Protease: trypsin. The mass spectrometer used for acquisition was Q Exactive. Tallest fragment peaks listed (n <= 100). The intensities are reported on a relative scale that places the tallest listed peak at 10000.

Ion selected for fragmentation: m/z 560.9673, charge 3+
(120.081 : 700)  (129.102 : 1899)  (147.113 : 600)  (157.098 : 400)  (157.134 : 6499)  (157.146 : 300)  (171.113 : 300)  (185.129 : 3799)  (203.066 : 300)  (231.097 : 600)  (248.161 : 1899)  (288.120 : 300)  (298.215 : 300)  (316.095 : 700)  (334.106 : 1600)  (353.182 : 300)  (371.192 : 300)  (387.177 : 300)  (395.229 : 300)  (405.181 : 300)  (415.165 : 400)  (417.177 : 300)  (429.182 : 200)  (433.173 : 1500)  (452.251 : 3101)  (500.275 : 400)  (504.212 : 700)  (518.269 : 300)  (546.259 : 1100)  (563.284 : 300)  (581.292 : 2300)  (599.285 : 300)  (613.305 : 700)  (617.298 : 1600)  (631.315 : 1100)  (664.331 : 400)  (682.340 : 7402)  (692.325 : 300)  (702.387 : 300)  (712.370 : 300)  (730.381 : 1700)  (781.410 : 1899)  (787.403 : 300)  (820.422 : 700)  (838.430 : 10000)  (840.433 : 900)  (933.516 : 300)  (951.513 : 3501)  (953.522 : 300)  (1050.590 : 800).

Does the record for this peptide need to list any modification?
Yes. Modification list: deamidation on N4.

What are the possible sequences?
ALLN[Deamidated]SMVIGVTEGFTK
ID confidence: 95%

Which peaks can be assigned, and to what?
[(120.081, "imm(F)"), (129.102, "y1-H2O"), (147.113, "y1"), (157.098, "internal GV"), (157.134, "a2"), (171.113, "internal IG"), (185.129, "b2"), (203.066, "internal N[Deamidated]S"), (231.097, "internal TE"), (248.161, "y2"), (288.120, "internal TEG"), (298.215, "b3"), (316.095, "internal N[Deamidated]SM-H2O"), (334.106, "internal N[Deamidated]SM"), (395.229, "y3"), (433.173, "internal N[Deamidated]SMV"), (452.251, "y4"), (500.275, "b5"), (563.284, "y5-H2O"), (581.292, "y5"), (613.305, "b6-H2O"), (631.315, "b6"), (664.331, "y6-H2O"), (682.340, "y6"), (702.387, "a7"), (712.370, "b7-H2O"), (730.381, "b7"), (781.410, "y7"), (820.422, "y8-H2O"), (838.430, "y8"), (933.516, "y9-H2O"), (951.513, "y9"), (1050.590, "y10")]

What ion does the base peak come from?
That peak, m/z 838.430, is y8: the last 8 residues (GVTEGFTK), charge 1+.

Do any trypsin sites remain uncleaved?
It has none.